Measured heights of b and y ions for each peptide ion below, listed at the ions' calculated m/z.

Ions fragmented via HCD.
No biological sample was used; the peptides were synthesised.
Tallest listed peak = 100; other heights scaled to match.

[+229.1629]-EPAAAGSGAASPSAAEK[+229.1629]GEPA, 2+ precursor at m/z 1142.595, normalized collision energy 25
359.213 ... 35 b1, 527.303 ... 6 b3, 598.340 ... 11 b4, 669.377 ... 12 b5, 726.398 ... 3 b6,
730.430 ... 9 y5, 813.430 ... 5 b7, 859.472 ... 3 y6, 870.452 ... 8 b8, 930.509 ... 4 y7,
941.489 ... 6 b9, 956.512 ... 18 b17²⁺, 963.492 ... 32 y20²⁺, 985.023 ... 6 b18²⁺, 1001.547 ... 2 y8,
1012.526 ... 10 b10, 1049.544 ... 100 b19²⁺, 1098.071 ... 3 b20²⁺, 1099.558 ... 16 b11, 1185.631 ... 17 y10,
1272.663 ... 7 y11, 1343.700 ... 3 y12, 1354.680 ... 2 b14, 1425.717 ... 1 b15, 1554.760 ... 2 b16,
1558.791 ... 1 y15, 1615.812 ... 3 y16, 1686.850 ... 1 y17

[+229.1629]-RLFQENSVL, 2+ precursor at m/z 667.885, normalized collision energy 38
132.102 ... 6 y1, 231.170 ... 8 y2, 386.271 ... 5 b1, 387.745 ... 7 b4²⁺, 452.266 ... 27 b5²⁺,
499.355 ... 2 b2, 509.288 ... 72 b6²⁺, 552.804 ... 100 b7²⁺, 602.338 ... 26 b8²⁺, 646.424 ... 4 b3,
774.482 ... 4 b4, 903.525 ... 10 b5, 1017.568 ... 9 b6, 1104.600 ... 15 b7, 1203.668 ... 2 b8

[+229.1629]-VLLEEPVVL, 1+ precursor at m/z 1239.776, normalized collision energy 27
329.239 ... 9 b1, 427.292 ... 5 y4, 442.323 ... 13 b2, 555.407 ... 19 b3, 556.334 ... 1 y5,
684.449 ... 31 b4, 813.492 ... 100 b5, 910.545 ... 6 b6, 911.545 ... 2 y8, 1009.613 ... 22 b7,
1108.682 ... 35 b8

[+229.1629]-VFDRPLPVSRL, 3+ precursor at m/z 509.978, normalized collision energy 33
132.102 ... 5 y1, 286.182 ... 11 y5²⁺, 329.239 ... 12 b1, 374.221 ... 100 b4²⁺, 375.235 ... 5 y3,
391.250 ... 2 y7²⁺, 422.748 ... 2 b5²⁺, 469.301 ... 58 y8²⁺, 474.303 ... 5 y4, 476.307 ... 12 b2,
479.290 ... 23 b6²⁺, 526.814 ... 2 y9²⁺, 527.816 ... 2 b7²⁺, 571.356 ... 57 y5, 577.350 ... 18 b8²⁺,
591.334 ... 40 b3, 600.348 ... 11 y10²⁺, 620.866 ... 16 b9²⁺, 684.440 ... 3 y6, 747.435 ... 2 b4,
781.493 ... 51 y7